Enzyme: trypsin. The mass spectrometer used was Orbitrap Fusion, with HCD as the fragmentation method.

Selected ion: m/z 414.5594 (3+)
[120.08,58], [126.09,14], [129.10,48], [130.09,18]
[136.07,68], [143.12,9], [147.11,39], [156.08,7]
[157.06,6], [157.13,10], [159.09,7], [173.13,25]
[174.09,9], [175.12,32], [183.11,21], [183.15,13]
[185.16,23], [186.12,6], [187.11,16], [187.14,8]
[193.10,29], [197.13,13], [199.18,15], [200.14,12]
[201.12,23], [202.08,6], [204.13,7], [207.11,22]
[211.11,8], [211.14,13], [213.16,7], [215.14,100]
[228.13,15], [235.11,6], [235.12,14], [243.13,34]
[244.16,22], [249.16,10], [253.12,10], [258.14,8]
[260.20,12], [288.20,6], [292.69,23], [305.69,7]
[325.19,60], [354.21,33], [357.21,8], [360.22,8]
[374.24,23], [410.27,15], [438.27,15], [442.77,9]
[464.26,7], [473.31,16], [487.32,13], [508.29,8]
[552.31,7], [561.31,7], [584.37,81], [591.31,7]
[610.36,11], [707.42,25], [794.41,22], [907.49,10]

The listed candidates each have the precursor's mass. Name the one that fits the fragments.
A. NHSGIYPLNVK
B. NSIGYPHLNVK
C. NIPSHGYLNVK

NSIGYPHLNVK, listed as B.

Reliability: confident, 99%
Fragment ions:
129.10 y1-H2O
130.09 y1-NH3
136.07 immonium Y
147.11 y1
174.09 a2
202.08 b2
305.69 y5++
354.21 y6++
360.22 y3
464.26 y8++
473.31 y4
610.36 y5
707.42 y6